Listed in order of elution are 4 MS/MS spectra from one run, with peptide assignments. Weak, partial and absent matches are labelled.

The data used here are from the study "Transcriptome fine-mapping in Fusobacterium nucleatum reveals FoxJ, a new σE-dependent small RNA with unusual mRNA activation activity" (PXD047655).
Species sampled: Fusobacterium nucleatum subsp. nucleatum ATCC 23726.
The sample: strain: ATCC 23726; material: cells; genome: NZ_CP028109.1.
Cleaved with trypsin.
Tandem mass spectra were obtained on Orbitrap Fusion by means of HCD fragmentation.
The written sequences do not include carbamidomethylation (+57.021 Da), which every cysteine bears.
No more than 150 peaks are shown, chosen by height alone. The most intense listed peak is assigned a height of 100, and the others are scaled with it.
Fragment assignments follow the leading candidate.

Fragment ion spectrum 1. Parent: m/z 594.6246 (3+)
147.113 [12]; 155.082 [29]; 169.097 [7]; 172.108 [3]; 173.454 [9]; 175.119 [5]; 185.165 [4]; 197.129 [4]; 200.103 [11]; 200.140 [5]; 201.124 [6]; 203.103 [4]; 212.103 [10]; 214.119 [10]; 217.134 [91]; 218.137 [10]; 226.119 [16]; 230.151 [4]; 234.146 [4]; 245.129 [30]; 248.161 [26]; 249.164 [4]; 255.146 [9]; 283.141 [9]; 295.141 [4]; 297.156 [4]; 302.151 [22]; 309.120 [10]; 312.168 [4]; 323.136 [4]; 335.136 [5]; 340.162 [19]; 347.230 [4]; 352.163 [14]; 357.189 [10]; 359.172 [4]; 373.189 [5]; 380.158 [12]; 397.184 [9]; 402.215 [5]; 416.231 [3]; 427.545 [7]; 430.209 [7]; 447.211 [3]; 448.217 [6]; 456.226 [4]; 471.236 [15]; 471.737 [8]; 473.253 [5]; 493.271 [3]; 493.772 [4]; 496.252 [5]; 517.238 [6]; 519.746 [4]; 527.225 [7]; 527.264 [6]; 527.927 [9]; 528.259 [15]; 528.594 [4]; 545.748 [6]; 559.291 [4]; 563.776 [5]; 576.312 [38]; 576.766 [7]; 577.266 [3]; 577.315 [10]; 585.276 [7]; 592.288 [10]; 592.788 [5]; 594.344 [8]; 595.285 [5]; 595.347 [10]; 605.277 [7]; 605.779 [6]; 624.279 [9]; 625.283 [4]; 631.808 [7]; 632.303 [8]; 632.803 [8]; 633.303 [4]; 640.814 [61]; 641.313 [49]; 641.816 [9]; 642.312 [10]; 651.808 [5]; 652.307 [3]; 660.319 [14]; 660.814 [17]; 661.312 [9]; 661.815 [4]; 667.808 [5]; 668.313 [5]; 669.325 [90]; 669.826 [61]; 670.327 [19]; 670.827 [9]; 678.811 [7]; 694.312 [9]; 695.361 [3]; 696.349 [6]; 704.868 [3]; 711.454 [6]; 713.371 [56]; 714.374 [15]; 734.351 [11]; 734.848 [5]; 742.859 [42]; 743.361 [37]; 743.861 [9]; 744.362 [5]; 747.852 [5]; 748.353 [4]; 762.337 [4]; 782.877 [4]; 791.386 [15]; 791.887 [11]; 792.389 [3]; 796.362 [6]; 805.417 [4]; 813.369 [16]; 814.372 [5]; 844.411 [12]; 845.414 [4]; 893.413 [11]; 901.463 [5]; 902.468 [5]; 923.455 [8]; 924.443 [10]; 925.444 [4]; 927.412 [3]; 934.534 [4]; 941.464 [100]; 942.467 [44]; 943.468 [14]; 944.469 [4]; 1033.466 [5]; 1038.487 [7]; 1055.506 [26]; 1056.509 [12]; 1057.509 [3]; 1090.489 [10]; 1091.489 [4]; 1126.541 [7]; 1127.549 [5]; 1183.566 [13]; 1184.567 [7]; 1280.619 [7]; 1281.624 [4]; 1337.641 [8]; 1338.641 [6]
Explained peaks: y(8)+ (941.464) | internal-PF-CO (217.134) | y(13)++ (669.325) | y(13)++ isotope (669.826) | y(12)++ (640.814) | y(6)+ (713.371) | y(12)++ isotope (641.313) | y(8)+ isotope (942.467) | y(14)++ (742.859) | y(5)+ (576.312) | y(14)++ isotope (743.361) | internal-PF (245.129) | internal-GP (155.082) | y(9)+ (1055.506) | y(2)+ (248.161) | internal-PFG (302.151) | internal-PGAN (340.162) | y(13)++ 2nd isotope (670.327) | y(13)-NH3++ (660.814) | internal-GAP (226.119) | y(6)+ isotope (714.374) | y(9)++ (528.259) | y(15)++ (791.386) | y(8)++ (471.236) | y(13)-H2O++ (660.319) | y(8)+ 2nd isotope (943.468) | y(11)+ (1183.566) | y(9)+ isotope (1056.509) | y(1)+ (147.113) | y(7)+ (844.411) | y(14)-NH3++ (734.351) | b(3)+ (200.103) | y(15)++ isotope (791.887) | y(5)+ isotope (577.315) | y(12)++ 3rd isotope (642.312) | internal-PF-CO isotope (218.137) | internal-NP (212.103) | y(6)++ (357.189) | y(8)-NH3+ (924.443) | y(11)++ (592.288) | internal-PMHGRD (694.312) | internal-ANP (283.141) | y(14)++ 2nd isotope (743.861) | y(15)+++ (527.927) | y(13)-NH3++ isotope (661.312) | y(12)++ 2nd isotope (641.816) | y(13)++ 3rd isotope (670.827) | y(12)-NH3++ isotope (632.803) | y(12)-NH3++ (632.303) | y(13)+ (1337.641) | y(8)++ isotope (471.737) | y(8)-H2O+ (923.455) | y(12)-H2O++ (631.808) | y(12)+ (1280.619) | y(10)+ (1126.541) | y(11)+ isotope (1184.567) | internal-AP (169.097) | y(9)-NH3+ (1038.487) | internal-PFGPGA (527.264) | y(13)+ isotope (1338.641) | y(6)-NH3+ (696.349) | y(11)++ isotope (592.788) | y(10)++ (563.776) | y(10)+ isotope (1127.549) | internal-GAPF (373.189) | y(14)-NH3++ isotope (734.848) | y(14)++ 3rd isotope (744.362) | y(9)-NH3++ (519.746) | y(12)+ isotope (1281.624) | y(2)+ isotope (249.164) | y(7)+ isotope (845.414) | y(15)-NH3++ (782.877) | y(2)-H2O+ (230.151) | y(8)+ 3rd isotope (944.469) | y(8)-NH3+ isotope (925.444) | y(12)-NH3++ 2nd isotope (633.303) | internal-PFGPG (456.226) | b(4)+ (297.156) | internal-FGPG (359.172) | y(13)-NH3++ 2nd isotope (661.815) | y(5)-NH3+ (559.291) | y(15)++ 2nd isotope (792.389) | y(6)-H2O+ (695.361) | a(3)+ (172.108) | y(9)+ 2nd isotope (1057.509)
Call: AGAPFGPGANPMHGRDTK as its M+1 isotope, 0.99
Modifications: none
Protein match: Formate acetyltransferase (pflB, D5RDZ7)

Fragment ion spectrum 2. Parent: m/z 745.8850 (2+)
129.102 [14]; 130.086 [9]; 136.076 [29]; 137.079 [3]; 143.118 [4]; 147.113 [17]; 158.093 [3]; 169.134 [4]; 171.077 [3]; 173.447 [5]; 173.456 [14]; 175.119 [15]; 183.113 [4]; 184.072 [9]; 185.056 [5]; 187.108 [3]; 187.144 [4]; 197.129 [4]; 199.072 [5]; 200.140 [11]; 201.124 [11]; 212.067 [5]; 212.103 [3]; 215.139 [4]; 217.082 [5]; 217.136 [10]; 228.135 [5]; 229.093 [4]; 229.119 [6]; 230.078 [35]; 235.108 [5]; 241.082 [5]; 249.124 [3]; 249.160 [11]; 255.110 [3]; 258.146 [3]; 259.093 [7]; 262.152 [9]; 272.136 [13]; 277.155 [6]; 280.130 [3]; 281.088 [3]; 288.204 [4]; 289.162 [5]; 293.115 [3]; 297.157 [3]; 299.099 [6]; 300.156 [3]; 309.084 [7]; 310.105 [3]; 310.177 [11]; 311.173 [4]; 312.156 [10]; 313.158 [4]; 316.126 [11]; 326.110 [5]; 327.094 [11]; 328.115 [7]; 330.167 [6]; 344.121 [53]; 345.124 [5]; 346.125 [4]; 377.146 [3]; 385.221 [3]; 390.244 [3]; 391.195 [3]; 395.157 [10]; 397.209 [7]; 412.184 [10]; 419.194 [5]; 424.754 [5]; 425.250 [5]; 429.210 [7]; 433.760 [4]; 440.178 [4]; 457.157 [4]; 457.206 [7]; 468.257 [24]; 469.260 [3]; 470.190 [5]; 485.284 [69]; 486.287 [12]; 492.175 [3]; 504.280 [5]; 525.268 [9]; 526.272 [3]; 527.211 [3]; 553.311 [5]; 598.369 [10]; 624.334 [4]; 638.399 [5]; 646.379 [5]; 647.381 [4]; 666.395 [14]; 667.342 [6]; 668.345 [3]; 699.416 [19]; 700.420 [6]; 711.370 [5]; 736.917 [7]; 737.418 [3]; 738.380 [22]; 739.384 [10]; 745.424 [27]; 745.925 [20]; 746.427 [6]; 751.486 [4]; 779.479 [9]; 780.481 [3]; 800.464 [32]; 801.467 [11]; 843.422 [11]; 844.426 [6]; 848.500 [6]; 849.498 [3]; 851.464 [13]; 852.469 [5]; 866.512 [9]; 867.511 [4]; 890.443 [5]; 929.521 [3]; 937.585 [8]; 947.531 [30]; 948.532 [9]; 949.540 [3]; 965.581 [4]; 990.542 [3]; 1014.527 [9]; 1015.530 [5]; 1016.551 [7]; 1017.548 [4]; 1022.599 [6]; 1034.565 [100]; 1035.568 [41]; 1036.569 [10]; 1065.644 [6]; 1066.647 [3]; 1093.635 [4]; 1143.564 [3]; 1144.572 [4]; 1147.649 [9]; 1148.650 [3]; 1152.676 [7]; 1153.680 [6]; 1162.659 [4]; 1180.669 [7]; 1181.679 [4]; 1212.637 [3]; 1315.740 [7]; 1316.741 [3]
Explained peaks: y(9)+ (1034.565) | y(4)+ (485.284) | b(3)+ (344.121) | y(9)+ isotope (1035.568) | b(2)+ (230.078) | y(7)+ (800.464) | y(8)+ (947.531) | y(4)-NH3+ (468.257) | y(6)+ (699.416) | y(1)+ (175.119) | y(2)-NH3+ (272.136) | y(4)+ isotope (486.287) | internal-NI-CO (200.140) | internal-IS (201.124) | a(3)+ (316.126) | b(3)-NH3+ (327.094) | y(7)+ isotope (801.467) | y(9)+ 2nd isotope (1036.569) | y(5)+ (598.369) | y(8)+ isotope (948.532) | y(10)+ (1147.649) | b(4)+ (457.206) | y(9)-H2O+ (1016.551) | a(4)+ (429.210) | y(6)+ isotope (700.420) | internal-NI (228.135) | b(2)-H2O+ (212.067) | b(3)+ isotope (345.124) | internal-SF (235.108) | y(2)+ (289.162) | b(3)-H2O+ (326.110) | y(9)-H2O+ isotope (1017.548) | internal-TI (215.139) | b(4)-NH3+ (440.178) | internal-IS-H2O (183.113) | internal-PV (197.129) | internal-PV-CO (169.134) | internal-TI-CO (187.144) | internal-PVN (311.173) | b(5)-NH3+ (527.211) | y(1)-NH3+ (158.093) | y(10)+ isotope (1148.650) | y(4)-NH3+ isotope (469.260) | internal-FT (249.124) | y(8)+ 2nd isotope (949.540) | y(8)-H2O+ (929.521)
Call: NN[Deamidated]NISFTTIPVNR, 0.85 / N[Deamidated]NNISFTTIPVNR, 0.10
Modifications: deamidation on N2
Protein match: Pyridoxamine 5'-phosphate oxidase family protein (pdxH, D5RES8)

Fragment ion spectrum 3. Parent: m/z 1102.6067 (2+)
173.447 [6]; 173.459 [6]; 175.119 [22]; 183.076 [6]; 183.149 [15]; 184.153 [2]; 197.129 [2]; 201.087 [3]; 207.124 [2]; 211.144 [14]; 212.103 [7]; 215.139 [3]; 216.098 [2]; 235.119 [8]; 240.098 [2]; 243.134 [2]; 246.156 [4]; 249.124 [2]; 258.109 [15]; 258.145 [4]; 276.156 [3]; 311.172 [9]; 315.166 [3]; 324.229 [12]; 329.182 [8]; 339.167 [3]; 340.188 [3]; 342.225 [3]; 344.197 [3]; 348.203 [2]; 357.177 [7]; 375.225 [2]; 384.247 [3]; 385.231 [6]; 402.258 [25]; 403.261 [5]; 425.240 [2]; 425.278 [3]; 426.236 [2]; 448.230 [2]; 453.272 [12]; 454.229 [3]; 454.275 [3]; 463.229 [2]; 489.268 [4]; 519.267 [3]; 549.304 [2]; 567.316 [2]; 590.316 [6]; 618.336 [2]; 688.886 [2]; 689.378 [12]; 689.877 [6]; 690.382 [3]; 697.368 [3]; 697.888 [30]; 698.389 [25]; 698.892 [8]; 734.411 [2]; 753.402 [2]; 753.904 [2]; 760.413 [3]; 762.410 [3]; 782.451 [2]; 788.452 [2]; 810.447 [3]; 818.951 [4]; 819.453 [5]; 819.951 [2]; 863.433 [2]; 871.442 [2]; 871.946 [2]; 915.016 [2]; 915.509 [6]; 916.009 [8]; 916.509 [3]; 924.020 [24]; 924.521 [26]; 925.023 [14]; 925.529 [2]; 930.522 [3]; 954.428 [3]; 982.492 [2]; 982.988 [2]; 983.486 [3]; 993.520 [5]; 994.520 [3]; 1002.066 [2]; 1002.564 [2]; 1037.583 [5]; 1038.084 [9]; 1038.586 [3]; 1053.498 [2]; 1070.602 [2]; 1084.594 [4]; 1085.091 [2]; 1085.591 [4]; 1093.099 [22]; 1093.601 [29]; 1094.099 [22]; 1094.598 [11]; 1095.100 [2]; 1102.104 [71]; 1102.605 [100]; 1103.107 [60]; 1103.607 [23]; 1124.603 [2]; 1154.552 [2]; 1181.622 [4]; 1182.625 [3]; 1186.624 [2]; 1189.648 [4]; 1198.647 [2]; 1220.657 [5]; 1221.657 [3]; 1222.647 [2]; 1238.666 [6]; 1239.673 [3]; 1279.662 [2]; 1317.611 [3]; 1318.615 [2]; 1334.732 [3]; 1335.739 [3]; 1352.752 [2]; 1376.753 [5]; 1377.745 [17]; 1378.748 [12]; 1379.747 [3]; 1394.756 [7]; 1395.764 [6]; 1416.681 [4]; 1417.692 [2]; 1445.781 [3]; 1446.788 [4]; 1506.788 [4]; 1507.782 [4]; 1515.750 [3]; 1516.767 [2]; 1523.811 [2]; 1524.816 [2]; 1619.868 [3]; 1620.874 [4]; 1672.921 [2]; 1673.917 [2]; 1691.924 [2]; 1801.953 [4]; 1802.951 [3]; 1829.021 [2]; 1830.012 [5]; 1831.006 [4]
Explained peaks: parent++ isotope (1102.605) | parent++ (1102.104) | parent++ 2nd isotope (1103.107) | y(13)++ (697.888) | parent-H2O++ isotope (1093.601) | y(17)++ isotope (924.521) | y(13)++ isotope (698.389) | y(3)+ (402.258) | y(17)++ (924.020) | parent++ 3rd isotope (1103.607) | y(1)+ (175.119) | parent-H2O++ (1093.099) | parent-H2O++ 2nd isotope (1094.099) | y(13)-NH3+ (1377.745) | b(3)+ (258.109) | internal-PI-CO (183.149) | y(17)++ 2nd isotope (925.023) | internal-PI (211.144) | y(13)-NH3++ (689.378) | internal-PILE (453.272) | y(13)-NH3+ isotope (1378.748) | internal-PIL (324.229) | parent-H2O++ 3rd isotope (1094.598) | y(20)++ isotope (1038.084) | internal-PVGG (311.172) | y(17)-NH3++ isotope (916.009) | a(4)+ (329.182) | y(13)++ 2nd isotope (698.892) | b(4)+ (357.177) | y(13)+ (1394.756) | b(2)-H2O+ (183.076) | y(3)-NH3+ (385.231) | y(13)+ isotope (1395.764) | b(13)-H2O+ (1238.666) | y(17)-NH3++ (915.509) | y(13)-NH3++ isotope (689.877) | y(13)-H2O+ (1376.753) | y(15)++ isotope (819.453) | y(17)-NH3+ (1830.012) | y(3)+ isotope (403.261) | y(20)++ (1037.583) | y(14)-NH3+ isotope (1507.782) | y(9)+ (1084.594) | y(14)-NH3+ (1506.788) | y(17)-NH3+ isotope (1831.006) | y(11)-NH3+ (1181.622) | y(9)+ isotope (1085.591) | y(15)++ (818.951) | b(18)+ (1801.953) | y(15)-NH3+ isotope (1620.874) | y(13)-NH3+ 2nd isotope (1379.747) | y(20)++ 2nd isotope (1038.586) | b(5)+ (454.229) | b(18)+ isotope (1802.951) | y(15)-NH3+ (1619.868) | internal-PVGGHA (519.267) | y(17)-NH3++ 2nd isotope (916.509) | y(8)-NH3+ (930.522) | internal-LE-CO (215.139) | y(11)-NH3+ isotope (1182.625) | internal-PILE isotope (454.275) | y(13)-NH3++ 2nd isotope (690.382) | y(14)++ (762.410) | b(2)+ (201.087) | y(6)-NH3+ (760.413) | b(13)-H2O+ isotope (1239.673) | b(4)-H2O+ (339.167) | internal-LEP (340.188) | y(3)-H2O+ (384.247) | b(3)-H2O+ (240.098) | b(6)+ (567.316) | y(14)-H2O++ (753.402) | y(14)-H2O++ isotope (753.904) | y(15)++ 2nd isotope (819.951) | internal-PVGGH (448.230) | y(19)++ isotope (1002.564) | b(6)-H2O+ (549.304) | a(5)+ (426.236) | internal-LE (243.134) | internal-VP (197.129) | y(14)+ (1523.811) | y(14)+ isotope (1524.816) | y(17)++ 3rd isotope (925.529) | internal-PI-CO isotope (184.153) | y(17)-H2O+ (1829.021) | y(19)++ (1002.066) | y(13)-H2O++ (688.886) | y(17)-H2O++ (915.016) | y(11)+ (1198.647) | y(10)-NH3+ (1124.603)
Call: EAGVPILEPVGGHAVFLDARR as its M+1 isotope, 0.99
Modifications: none
Protein match: Tyrosine phenol-lyase (tpl, Q8RHM6)

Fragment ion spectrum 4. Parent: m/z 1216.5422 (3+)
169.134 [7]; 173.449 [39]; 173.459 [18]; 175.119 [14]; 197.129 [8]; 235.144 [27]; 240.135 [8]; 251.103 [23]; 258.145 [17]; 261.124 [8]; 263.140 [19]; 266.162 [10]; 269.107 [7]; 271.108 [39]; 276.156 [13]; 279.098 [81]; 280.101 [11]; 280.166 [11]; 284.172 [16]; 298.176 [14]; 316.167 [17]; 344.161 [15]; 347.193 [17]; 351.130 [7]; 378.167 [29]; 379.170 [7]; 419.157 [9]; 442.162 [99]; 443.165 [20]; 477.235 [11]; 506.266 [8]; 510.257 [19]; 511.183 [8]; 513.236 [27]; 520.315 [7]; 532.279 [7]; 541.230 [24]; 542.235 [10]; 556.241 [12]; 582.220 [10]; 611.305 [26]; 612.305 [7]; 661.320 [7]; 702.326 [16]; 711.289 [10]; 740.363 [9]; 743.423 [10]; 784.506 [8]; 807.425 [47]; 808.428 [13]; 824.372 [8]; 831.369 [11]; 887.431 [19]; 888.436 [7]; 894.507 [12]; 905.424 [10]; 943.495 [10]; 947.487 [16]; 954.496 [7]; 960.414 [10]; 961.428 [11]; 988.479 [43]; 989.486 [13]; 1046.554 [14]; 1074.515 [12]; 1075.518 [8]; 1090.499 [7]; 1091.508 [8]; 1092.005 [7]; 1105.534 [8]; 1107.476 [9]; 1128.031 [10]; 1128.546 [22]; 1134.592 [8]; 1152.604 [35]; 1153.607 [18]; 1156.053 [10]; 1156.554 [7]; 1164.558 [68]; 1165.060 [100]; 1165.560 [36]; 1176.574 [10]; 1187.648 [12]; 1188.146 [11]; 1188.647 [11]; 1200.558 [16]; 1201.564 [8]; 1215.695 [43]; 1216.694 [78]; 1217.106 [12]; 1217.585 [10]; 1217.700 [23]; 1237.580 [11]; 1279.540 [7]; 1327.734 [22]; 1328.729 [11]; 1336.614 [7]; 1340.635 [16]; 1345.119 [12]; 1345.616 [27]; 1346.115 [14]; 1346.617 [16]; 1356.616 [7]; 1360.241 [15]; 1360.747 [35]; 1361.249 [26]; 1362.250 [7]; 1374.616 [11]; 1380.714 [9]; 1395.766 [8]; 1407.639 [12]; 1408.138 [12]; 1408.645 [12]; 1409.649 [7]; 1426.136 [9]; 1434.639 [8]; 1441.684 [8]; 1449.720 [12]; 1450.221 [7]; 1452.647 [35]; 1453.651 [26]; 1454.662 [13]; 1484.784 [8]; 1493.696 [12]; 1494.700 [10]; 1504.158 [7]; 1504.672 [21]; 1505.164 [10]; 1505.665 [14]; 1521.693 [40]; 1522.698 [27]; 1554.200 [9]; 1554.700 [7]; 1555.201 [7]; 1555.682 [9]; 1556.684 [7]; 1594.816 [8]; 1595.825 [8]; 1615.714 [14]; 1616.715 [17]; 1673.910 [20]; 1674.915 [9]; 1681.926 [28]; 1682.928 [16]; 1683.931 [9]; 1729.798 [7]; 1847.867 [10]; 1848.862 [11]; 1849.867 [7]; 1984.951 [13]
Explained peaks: b(3)+ (442.162) | b(2)+ (279.098) | y(12)+ (1452.647) | internal-DYV (378.167) | a(4)+ (513.236) | y(22)++ isotope (1345.616) | y(12)+ isotope (1453.651) | b(4)+ (541.230) | a(2)+ (251.103) | b(3)+ isotope (443.165) | b(27)++ (1616.715) | internal-VSA (258.145) | y(22)++ 3rd isotope (1346.617) | y(2)+ (284.172) | y(6)+ (702.326) | y(13)+ (1615.714) | y(22)++ 2nd isotope (1346.115) | y(12)+ 2nd isotope (1454.662) | y(22)++ (1345.119) | y(7)+ (831.369) | b(2)+ isotope (280.101) | internal-DYVV (477.235) | y(2)-H2O+ (266.162) | b(4)+ isotope (542.235) | y(8)+ (960.414) | internal-PSCTHQ (711.289) | y(9)+ (1107.476) | internal-VSA-H2O (240.135) | y(12)-H2O+ (1434.639) | y(22)-NH3++ (1336.614) | internal-DYV isotope (379.170)
Call: YDYVVSACPSCTHQLHLYPTFFEEGTEMHK as its M+1 isotope, 0.70 / YDYVVSACPSCTHQ[Deamidated]LHLYPTFFEEGTEMHK, 0.20
Protein match: Putative iron-sulfur cluster-binding protein (HMPREF0397_1653, D5REL8)